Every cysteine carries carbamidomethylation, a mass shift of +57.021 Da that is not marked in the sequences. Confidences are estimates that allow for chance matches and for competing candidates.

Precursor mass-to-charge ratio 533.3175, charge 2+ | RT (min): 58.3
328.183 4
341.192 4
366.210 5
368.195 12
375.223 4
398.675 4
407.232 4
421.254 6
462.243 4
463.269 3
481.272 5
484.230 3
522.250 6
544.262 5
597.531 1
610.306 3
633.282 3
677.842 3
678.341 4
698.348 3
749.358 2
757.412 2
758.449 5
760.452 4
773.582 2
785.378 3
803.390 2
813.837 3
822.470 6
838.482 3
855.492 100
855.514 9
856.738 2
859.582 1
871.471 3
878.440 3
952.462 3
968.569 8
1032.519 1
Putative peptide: PLPGVNIVEK
How sure: 40%
Ion assignments: 368.20 = int PGVN; 375.22 = y3; 758.45 = y7; 838.48 = y8-17; 855.49 = y8; 968.57 = y9

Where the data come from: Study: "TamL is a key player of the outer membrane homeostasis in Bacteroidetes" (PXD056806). The sample under study is from Flavobacterium johnsoniae. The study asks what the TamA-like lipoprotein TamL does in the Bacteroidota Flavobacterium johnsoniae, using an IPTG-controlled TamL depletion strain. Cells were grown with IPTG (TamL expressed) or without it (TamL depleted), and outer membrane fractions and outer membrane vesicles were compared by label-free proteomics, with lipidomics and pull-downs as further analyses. Digestion: trypsin. The mass spectrometer was timsTOF Pro.